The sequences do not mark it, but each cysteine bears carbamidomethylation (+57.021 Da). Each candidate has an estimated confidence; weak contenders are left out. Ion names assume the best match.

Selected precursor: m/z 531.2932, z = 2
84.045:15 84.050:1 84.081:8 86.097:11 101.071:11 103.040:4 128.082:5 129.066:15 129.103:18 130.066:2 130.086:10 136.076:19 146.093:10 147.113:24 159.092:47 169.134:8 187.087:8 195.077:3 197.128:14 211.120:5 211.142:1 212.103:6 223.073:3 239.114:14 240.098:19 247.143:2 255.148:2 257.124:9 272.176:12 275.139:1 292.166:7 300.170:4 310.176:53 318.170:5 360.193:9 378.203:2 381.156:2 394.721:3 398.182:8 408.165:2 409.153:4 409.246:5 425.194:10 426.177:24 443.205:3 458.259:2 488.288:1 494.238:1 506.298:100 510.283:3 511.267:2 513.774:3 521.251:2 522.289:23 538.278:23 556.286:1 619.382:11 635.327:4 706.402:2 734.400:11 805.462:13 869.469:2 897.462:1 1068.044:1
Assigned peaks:
  147.113 y1
  310.176 y2
  409.246 y3
  506.298 y4
  619.382 y5
  805.462 y6
  257.124 b2
  443.205 b3
  556.286 b4
  129.103 y1-18
  130.086 y1-17
  292.166 y2-18
  488.288 y4-18
  394.721 y6-17^2
  239.114 b2-18
  240.098 b2-17
  425.194 b3-18
  426.177 b3-17
  538.278 b4-18
  635.327 b5-18
  734.400 b6-18
  897.462 b7-18
  101.071 a1
  522.289 parent-18^2
  169.134 internal PV-28
  197.128 internal PV
  211.142 internal IP
  272.176 internal WI-28
  300.170 internal WI
  360.193 internal PVY
  84.045 Imm-Q-17
  84.081 Imm-K-17
  86.097 Imm-L/I
  136.076 Imm-Y
  159.092 Imm-W
Best match: QQWIPVYK, 99%
Monoisotopic mass: 1060.5706 Da; Explained intensity: 83%; Cleavages seen: 6 of 7; Protein match: 2,3-bisphosphoglycerate-dependent phosphoglycerate mutase (gpmA, P65708); Protein positions: 74-81; Neutral mass: 1060.572 Da

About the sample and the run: Sample origin: Staphylococcus aureus. Sample details: material: cytoplasmic proteins; method: label-free nanoLC-MS/MS. Cleavage enzyme: trypsin.